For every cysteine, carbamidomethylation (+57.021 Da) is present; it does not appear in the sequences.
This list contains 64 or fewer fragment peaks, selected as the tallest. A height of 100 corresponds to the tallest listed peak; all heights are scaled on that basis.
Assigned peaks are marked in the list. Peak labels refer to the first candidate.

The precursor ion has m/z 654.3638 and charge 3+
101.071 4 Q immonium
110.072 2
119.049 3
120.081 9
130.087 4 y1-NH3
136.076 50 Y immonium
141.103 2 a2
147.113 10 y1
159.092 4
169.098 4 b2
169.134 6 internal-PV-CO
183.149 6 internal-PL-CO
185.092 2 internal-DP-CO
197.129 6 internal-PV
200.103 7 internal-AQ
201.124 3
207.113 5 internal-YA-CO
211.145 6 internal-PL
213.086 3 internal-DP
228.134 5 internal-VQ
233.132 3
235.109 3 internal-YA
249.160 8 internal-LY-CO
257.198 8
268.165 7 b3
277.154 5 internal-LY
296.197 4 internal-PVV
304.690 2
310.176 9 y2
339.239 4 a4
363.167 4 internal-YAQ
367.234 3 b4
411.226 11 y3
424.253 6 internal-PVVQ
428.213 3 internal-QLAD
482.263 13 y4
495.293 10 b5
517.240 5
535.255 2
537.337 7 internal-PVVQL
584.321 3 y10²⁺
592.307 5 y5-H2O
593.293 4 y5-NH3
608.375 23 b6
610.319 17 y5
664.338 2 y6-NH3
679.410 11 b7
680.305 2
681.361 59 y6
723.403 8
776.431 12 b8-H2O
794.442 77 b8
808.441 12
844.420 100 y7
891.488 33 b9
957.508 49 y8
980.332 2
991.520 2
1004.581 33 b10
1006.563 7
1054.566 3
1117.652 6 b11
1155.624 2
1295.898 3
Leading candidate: APVVQLADPLLYAQATYK (99%)
PTMs: none | Molecular formula: C92H145N21O26 | Calculated mass: 1960.0670 Da | Intensity explained: 89% | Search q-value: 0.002 | Measured neutral mass: 1960.070 Da

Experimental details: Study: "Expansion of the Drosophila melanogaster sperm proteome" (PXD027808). The specimen is from Drosophila melanogaster. The sample: strain: w1118; material: sperm from seminal vesicles; time: 7 days old; medium: cornmeal medium. The proteins were cleaved with trypsin. The peptides were measured on Q Exactive.